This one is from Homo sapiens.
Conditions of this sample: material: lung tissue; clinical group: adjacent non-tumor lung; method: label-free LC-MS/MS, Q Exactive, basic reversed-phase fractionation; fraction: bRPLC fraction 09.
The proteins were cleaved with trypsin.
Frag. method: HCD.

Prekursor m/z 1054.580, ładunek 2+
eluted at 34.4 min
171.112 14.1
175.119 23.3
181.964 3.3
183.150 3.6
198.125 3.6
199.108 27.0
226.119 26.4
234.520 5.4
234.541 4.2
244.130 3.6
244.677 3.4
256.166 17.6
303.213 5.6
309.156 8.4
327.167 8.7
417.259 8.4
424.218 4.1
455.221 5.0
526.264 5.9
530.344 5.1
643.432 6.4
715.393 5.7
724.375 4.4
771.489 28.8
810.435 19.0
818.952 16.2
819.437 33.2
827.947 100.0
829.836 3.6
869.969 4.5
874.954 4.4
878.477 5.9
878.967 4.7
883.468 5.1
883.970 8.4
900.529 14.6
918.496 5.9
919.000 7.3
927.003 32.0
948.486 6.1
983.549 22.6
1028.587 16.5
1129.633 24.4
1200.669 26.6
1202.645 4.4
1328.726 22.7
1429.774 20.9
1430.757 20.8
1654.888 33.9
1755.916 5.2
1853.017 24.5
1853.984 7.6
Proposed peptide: [+43.0058]-VLPTPQTQATQEGALLNKR
Confidence in the match: 0.99
Also possible: none
Monoisotopic mass: 2107.1386 Da
Matched intensity: 84%
Order taken from the database: P5-Q6, G13-A14
Peak identities: y1+ = 175.119 | y2+ = 303.213 | y3+ = 417.259 | y4+ = 530.344 | y5+ = 643.432 | y7+ = 771.489 | y8+ = 900.529 | y9+ = 1028.587 | y10+ = 1129.633 | y11+ = 1200.669 | y12+ = 1328.726 | y13+ = 1429.774 | y13++ = 715.393 | y15+ = 1654.888 | y15++ = 827.947 | y16+ = 1755.916 | y16++ = 878.477 | y17+ = 1853.017 | y17++ = 927.003 | y18++ = 983.549 | b2+ = 256.166 | y15-H2O++ = 818.952 | y15-NH3++ = 819.437 | y16-NH3++ = 869.969 | y17-NH3++ = 918.496 | internal-PT-CO = 171.112 | internal-PQ-CO = 198.125 | internal-PT = 199.108 | internal-PQ = 226.119 | internal-TPQ-H2O = 309.156 | internal-TPQ = 327.167 | internal-PTPQ = 424.218 | internal-PQTQA = 526.264 | y17-NH3++ isotope = 919.000